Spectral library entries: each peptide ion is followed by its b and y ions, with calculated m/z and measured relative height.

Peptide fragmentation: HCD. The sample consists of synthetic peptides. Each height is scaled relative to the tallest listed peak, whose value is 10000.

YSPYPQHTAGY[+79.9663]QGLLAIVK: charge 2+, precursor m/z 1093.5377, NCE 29
(147.11,500) = y1
(246.18,2600) = y2
(359.27,1801) = y3
(430.30,2500) = y4
(511.22,500) = b4
(543.39,1300) = y5
(765.81,600) = b13²⁺
(822.35,1899) = b14²⁺
(838.43,10000) = y15²⁺
(841.55,400) = y8
(873.39,500) = b7
(878.89,1899) = b15²⁺
(914.41,1300) = b16²⁺
(968.49,8701) = y17²⁺
(974.44,600) = b8
(1012.01,400) = y18²⁺
(1141.60,600) = y10
(1212.64,1400) = y11
(1313.69,1700) = y12
(1450.75,1200) = y13
(1675.86,1400) = y15
(1756.77,500) = b15

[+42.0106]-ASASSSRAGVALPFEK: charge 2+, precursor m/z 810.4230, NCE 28
(147.11,1200) = y1
(201.09,200) = b2
(272.12,400) = b3
(276.16,1700) = y2
(359.16,100) = b4
(423.22,500) = y3
(458.73,300) = b10²⁺
(494.25,800) = b11²⁺
(520.28,9102) = y4
(550.79,300) = b12²⁺
(599.31,200) = b13²⁺
(633.36,900) = y5
(674.86,200) = y13²⁺
(689.32,400) = b7
(704.40,700) = y6
(710.38,200) = y14²⁺
(753.90,400) = y15²⁺
(760.36,200) = b8
(817.38,300) = b9
(860.49,300) = y8
(916.45,1100) = b10
(931.52,300) = y9
(987.49,2400) = b11
(1087.63,200) = y10
(1100.57,10000) = b12
(1261.69,100) = y12
(1344.69,800) = b14
(1348.72,300) = y13
(1473.73,900) = b15

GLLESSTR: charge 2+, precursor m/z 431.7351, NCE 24
(171.11,3401) = b2
(175.12,200) = y1
(276.17,200) = y2
(284.20,1899) = b3
(346.68,3701) = y6²⁺
(363.20,900) = y3
(403.22,100) = y7²⁺
(413.24,400) = b4
(450.23,7798) = y4
(579.27,10000) = y5
(692.36,7598) = y6

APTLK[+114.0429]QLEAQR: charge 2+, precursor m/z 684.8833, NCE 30
(169.10,1899) = b2
(175.12,1899) = y1
(270.14,2800) = b3
(303.18,1000) = y2
(374.21,3501) = y3
(383.23,900) = b4
(493.77,1801) = y7²⁺
(503.26,3799) = y4
(550.31,1899) = y8²⁺
(600.84,1700) = y9²⁺
(616.34,3899) = y5
(625.37,2100) = b5
(649.36,10000) = y10²⁺
(744.40,8999) = y6
(753.43,900) = b6
(866.51,900) = b7
(986.54,8101) = y7
(995.55,900) = b8
(1066.59,300) = b9
(1099.62,3701) = y8
(1194.65,500) = b10
(1200.67,4299) = y9

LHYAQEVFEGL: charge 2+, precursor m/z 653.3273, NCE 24
(132.10,3201) = y1
(189.12,6899) = y2
(251.15,700) = b2
(318.17,2500) = y3
(371.68,300) = b6²⁺
(414.21,500) = b3
(421.21,1801) = b7²⁺
(465.23,3101) = y4
(485.25,400) = b4
(494.75,1600) = b8²⁺
(559.27,2200) = b9²⁺
(564.30,300) = y5
(613.31,1100) = b5
(693.35,200) = y6
(742.35,2700) = b6
(841.42,10000) = b7
(988.49,5498) = b8
(1117.53,5601) = b9
(1174.55,2100) = b10